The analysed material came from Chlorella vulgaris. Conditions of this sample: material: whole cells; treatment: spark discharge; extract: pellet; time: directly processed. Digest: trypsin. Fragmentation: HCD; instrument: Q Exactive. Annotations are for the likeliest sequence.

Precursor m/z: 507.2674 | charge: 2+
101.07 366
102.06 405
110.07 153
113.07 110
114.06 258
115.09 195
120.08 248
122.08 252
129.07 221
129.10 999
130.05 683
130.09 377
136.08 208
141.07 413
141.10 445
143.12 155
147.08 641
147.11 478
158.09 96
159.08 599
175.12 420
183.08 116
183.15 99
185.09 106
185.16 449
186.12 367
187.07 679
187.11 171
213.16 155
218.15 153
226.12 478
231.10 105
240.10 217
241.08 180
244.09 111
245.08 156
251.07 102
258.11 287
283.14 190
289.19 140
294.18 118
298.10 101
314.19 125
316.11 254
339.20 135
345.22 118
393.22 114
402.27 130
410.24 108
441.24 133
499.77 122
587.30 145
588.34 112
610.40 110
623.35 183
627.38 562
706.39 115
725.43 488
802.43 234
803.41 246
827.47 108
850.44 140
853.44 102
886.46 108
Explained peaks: y1 +K = 147.11, y2 +A = 218.15, y3 +A = 289.19, y4 +L = 402.27, y6 +PQ = 627.38, y6²⁺ = 314.19, y8 +EA = 827.47, b2 +AD = 187.07, b3 +E = 316.11, y1-H2O = 129.10, y1-NH3 = 130.09, b3-H2O = 298.10, a2 = 159.08, int(PQL) = 339.20, int(APQL) = 410.24, immonium Q = 101.07, immonium E = 102.06
Matches: {"ADEAPQLAAK": "almost certain"}
PTMs: none
Calculated monoisotopic mass: 1012.5189 Da
Precursor error: +1.3 ppm
Explained intensity: 36%
Bonds covered: 7 of 9